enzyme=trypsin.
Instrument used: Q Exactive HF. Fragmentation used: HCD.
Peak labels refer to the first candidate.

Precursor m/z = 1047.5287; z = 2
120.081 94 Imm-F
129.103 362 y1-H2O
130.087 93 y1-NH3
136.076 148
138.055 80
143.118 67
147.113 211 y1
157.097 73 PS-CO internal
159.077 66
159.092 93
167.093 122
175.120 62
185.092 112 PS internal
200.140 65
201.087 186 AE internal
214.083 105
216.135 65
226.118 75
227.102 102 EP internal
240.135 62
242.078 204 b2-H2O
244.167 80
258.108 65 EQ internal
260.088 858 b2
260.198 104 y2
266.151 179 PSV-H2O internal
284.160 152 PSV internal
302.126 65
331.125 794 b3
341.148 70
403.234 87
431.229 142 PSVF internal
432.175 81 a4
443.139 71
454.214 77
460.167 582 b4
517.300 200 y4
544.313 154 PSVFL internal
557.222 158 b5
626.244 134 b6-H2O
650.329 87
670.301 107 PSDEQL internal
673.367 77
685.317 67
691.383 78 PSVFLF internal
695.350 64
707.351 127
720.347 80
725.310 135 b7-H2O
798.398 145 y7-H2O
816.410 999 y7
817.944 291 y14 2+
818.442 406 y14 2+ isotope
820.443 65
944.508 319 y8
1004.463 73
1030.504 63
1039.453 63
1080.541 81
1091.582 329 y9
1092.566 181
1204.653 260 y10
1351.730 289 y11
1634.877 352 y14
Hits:
- (cam)-SDAEPSVFLFKPSDEQLK | 0.70
- SD(cam)AEPSVFLFKPSDEQLK | 0.05